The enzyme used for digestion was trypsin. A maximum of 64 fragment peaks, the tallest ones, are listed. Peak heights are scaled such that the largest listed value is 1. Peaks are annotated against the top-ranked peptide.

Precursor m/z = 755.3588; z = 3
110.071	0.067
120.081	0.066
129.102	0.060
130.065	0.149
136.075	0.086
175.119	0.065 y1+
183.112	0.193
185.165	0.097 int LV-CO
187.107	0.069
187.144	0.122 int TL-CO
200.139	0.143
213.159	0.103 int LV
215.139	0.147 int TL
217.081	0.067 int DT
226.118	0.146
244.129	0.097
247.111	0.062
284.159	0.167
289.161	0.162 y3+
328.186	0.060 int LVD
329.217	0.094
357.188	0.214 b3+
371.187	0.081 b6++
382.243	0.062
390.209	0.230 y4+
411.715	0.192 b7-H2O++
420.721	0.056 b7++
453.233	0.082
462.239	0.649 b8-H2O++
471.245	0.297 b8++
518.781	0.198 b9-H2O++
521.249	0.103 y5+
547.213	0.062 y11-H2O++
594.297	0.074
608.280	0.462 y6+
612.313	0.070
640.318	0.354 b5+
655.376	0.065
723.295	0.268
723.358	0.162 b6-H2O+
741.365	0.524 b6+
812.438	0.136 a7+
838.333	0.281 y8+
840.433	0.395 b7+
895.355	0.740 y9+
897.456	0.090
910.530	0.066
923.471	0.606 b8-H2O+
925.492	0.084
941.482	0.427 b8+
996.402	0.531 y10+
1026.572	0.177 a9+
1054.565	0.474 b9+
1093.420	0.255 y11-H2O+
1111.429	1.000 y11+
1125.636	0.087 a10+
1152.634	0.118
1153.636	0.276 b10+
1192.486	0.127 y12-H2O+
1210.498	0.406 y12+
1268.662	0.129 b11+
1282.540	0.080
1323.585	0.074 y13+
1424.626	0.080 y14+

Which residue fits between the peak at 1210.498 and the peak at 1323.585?
The peaks are 113.087 apart, matching leucine or isoleucine (L/I) with residue mass 113.084.

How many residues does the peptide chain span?
The peptide is 21 residues long.

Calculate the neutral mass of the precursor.
2263.055 Da; that is (m/z − 1.00728) times 3.

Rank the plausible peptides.
RAEPWTVTLVDTGDDSMTGGR
ID confidence: 0.99